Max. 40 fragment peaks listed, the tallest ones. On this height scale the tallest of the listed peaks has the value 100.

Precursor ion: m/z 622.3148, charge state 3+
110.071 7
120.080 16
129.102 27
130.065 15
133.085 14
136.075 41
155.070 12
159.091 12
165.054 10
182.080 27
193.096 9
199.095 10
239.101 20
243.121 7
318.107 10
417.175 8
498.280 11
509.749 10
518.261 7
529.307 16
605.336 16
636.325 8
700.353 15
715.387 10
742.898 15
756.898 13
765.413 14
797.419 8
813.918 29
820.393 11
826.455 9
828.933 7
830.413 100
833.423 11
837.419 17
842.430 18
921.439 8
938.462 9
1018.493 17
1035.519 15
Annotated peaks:
182.080 y1 +Y
239.101 y2 +G
837.419 y7
938.462 y8 +T
1035.519 y9 +P
518.261 y9(2+)
529.307 b5
715.387 b6 +W
830.413 b7 +D
636.325 b11(2+)
700.353 b12(2+) +Q
756.898 b13(2+) +I
813.918 b14(2+) +N
842.430 b15(2+) +G
820.393 y7-17
921.439 y8-17
1018.493 y9-17
509.749 y9-17(2+)
833.423 b15-18(2+)
136.075 immonium Y
159.091 immonium W
Rank 1: SARLTWDPTSRQINGY
Confidence: firm, 99%
Mods: none
Molecular formula: C81H125N25O26
Calculated monoisotopic mass: 1863.9228 Da
Matched intensity: 65%
Backbone bonds with an ion: 10 of 15
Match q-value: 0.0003
Precursor neutral mass: 1863.923 Da

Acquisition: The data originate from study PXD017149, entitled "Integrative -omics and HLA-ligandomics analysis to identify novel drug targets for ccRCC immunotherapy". This sample is of Homo sapiens origin. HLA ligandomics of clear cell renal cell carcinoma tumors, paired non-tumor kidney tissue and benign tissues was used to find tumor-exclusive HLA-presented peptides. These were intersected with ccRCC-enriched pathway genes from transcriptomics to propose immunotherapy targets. Recorded for this sample: material: tumor tissue; clinical group: clear cell renal cell carcinoma; extract: HLA class II peptides (Tü39 and L243 immunoprecipitation). Enzyme: none (no digestion step). Run on LTQ Orbitrap, fragmented with HCD.